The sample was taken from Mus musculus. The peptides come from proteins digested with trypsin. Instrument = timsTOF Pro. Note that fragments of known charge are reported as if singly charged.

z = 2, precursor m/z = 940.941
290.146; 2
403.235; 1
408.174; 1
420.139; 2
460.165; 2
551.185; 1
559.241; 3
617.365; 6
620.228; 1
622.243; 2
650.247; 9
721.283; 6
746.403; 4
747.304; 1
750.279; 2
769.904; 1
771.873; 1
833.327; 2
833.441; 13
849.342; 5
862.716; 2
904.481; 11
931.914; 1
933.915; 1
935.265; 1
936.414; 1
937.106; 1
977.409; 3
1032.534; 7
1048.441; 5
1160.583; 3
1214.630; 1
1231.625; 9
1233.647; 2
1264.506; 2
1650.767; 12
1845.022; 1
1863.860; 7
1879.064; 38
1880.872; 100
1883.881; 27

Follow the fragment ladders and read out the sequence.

The precursor appears at m/z 940.941 with charge 2+; its neutral mass is 1879.867 Da.

From the C-terminus, the y series, with water plus one proton (19.018) as its origin:
y2 290.146: +271.128 = possibly D + R
y3 403.235: +113.089 = L/I
y(n) 617.365: +214.130 = possibly L/I + T
y(n) 746.403: +129.038 = E
y(n) 833.441: +87.038 = S
y(n) 904.481: +71.040 = A
y(n) 1032.534: +128.053 = Q
y(n) 1160.583: +128.049 = Q
y(n) 1231.625: +71.042 = A
y(n) 1650.767: +419.142 = a stretch of undetermined residues
What remains between the final y ion and the whole peptide (MH+)? 230.11 = possibly E + T, or M + V

The b ions, taken from the N-terminus, build up from a proton (1.007):
b(n) 551.185: +550.178 = a stretch of undetermined residues
b(n) 650.247: +99.062 = V
b(n) 721.283: +71.036 = A
b(n) 849.342: +128.059 = Q
b(n) 977.409: +128.067 = Q
b(n) 1048.441: +71.032 = A
b(n) 1264.506: +216.065 = possibly D + T, or E + S

The complement of y 1650.767 lies 320.07 from b 551.185: tentatively C(+57.02) + C(+57.02)

The steps fix (230.11 Da)(320.07 Da)VAQQASE(214.130 Da)L(271.128 Da), where a mass stands for residues that they leave open. L = Leu or Ile.

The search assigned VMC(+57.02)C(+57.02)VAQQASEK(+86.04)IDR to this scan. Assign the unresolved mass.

230.11 Da is VM, whose residues add up to 230.109.
320.07 Da is C(+57.02)C(+57.02), whose residues add up to 320.061.
214.130 Da is K(+86.04), whose residues add up to 214.132.
271.128 Da is DR, whose residues add up to 271.128.
Calculated mass 1879.859 Da; observed 1879.867 Da.

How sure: 0.90
Peaks accounted for: y2 at 290.146, y3 at 403.235, int(C(+57.02)C(+57.02)V) at 420.139, b4 at 551.185, y4 at 617.365, b5 at 650.247, b6 at 721.283, y5 at 746.403, y6 at 833.441, b7 at 849.342, y7 at 904.481, p-H2O 2+ at 931.914, b8 at 977.409, y8 at 1032.534, b9 at 1048.441, y9 at 1160.583, y10 at 1231.625, b11 at 1264.506, y13 at 1650.767, p at 1880.872